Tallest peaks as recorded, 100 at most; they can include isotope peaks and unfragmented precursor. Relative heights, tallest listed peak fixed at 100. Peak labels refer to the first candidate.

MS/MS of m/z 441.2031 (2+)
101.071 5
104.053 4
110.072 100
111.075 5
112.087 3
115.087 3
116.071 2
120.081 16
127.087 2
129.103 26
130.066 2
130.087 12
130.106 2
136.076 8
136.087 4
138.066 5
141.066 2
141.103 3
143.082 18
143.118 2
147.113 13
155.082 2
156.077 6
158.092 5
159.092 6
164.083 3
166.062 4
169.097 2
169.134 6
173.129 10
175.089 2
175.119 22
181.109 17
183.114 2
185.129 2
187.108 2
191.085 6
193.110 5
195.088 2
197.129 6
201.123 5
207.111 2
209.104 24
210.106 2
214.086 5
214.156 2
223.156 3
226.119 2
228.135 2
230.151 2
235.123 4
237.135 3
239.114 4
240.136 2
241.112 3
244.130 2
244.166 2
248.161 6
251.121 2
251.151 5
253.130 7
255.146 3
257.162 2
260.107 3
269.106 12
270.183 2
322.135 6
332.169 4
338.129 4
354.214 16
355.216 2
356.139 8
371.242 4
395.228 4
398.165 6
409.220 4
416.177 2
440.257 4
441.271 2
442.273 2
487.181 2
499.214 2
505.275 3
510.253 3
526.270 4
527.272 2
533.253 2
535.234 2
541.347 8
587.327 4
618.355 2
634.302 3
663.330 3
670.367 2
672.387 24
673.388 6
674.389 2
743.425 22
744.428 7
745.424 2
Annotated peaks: 104.053 -> imm(M), 110.072 -> imm(H), 111.075 -> imm(H) isotope, 120.081 -> imm(F), 129.103 -> y1-H2O+, 130.087 -> y1-NH3+, 130.106 -> y1-H2O+ isotope, 147.113 -> y1+, 191.085 -> a2+, 230.151 -> y2-H2O+, 248.161 -> y2+, 332.169 -> y5++, 338.129 -> b3-H2O+, 356.139 -> b3+, 395.228 -> y3+, 416.177 -> int HMF, 487.181 -> b4+, 526.270 -> y4+, 527.272 -> y4+ isotope, 663.330 -> y5+
Suggested sequence: SMHMFTK (0.70)
Precursor neutral mass: 880.392 Da

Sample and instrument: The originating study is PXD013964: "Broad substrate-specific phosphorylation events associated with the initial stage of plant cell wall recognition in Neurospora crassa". The material is from Neurospora crassa. Recorded for this sample: strain: FGSC 2489; genotype: wild type; medium: Vogel's salts, pre-grown on 2% sucrose; treatment: D-galacturonic acid + L-rhamnose; dose: 1 mM each; time: 2 minute. Proteins were cut into peptides with trypsin. MS/MS acquired on Q Exactive.